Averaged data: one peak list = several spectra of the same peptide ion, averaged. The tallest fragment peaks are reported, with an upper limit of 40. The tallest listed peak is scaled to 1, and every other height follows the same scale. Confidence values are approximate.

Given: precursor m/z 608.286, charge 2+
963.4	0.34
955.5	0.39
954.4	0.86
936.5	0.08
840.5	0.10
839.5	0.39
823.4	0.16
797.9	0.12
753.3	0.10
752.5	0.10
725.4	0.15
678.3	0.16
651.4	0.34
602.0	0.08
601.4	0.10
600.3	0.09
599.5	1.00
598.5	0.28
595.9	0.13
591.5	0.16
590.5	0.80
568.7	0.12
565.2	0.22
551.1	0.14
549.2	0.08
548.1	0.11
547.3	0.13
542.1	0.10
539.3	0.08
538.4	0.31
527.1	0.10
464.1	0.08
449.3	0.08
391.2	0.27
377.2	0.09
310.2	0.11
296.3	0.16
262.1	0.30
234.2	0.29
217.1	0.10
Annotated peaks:
310.2	y2
538.4	y4
651.4	y5
752.5	y6
839.5	y7
954.4	y8
262.1	b2
377.2	b3
464.1	b4
565.2	b5
678.3	b6
936.5	y8-H2O
547.3	b5-H2O
234.2	a2
599.5	parent-H2O++
539.3	y4 isotope
840.5	y7 isotope
955.5	y8 isotope
Candidates: {"NFDSTLNNYK": "confident"}
Modifications: none | Residues whose order the peaks leave open: N1-F2, Y9-K10

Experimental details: This sample is of Plasmodium falciparum origin. Acquired with CID fragmentation. Expect fragment mass errors of up to 0.5 m/z.